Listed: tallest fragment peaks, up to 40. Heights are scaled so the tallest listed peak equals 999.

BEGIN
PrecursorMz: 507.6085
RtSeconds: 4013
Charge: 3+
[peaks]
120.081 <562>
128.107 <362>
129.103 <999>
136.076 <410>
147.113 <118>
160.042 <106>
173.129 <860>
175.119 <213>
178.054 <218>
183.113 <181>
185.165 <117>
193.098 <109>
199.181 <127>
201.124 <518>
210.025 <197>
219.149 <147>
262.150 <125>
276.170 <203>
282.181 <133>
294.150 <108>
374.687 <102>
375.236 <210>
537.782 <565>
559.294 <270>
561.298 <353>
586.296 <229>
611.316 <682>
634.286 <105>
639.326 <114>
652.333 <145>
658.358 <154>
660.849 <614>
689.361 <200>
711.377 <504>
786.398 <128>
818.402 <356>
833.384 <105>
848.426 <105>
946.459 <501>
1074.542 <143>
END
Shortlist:
1. VTVFKQEQGEISR, probability 99%
Mods: none
Molecular formula: C66H109N19O22
Monoisotopic mass: 1519.7995 Da
Matched intensity: 61%
Bonds covered: 11 of 12
Source protein: T-complex protein 1 subunit theta (CCT8, P47079)
Species: Saccharomyces cerevisiae
Annotated peaks:
a2 173.129
y10++ 611.316
y11++ 660.849
y9++ 537.782
imm(F) 120.081
b2 201.124
y12++ 711.377
y8 946.459
y7 818.402
y5 561.298
y1 175.119
y3 375.236
int(FK) 276.170
y6 689.361
b2-H2O 183.113
y11-NH3++ 652.333
b3-H2O 282.181
y2 262.150

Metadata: The sample originates from Saccharomyces cerevisiae. Conditions of this sample: treatment: anti-FLAG pull-down (bait Xrn1-FLAG); extract: SDS-PAGE in-gel tryptic digest. The digest was prepared with trypsin. These are HCD spectra acquired on Q Exactive.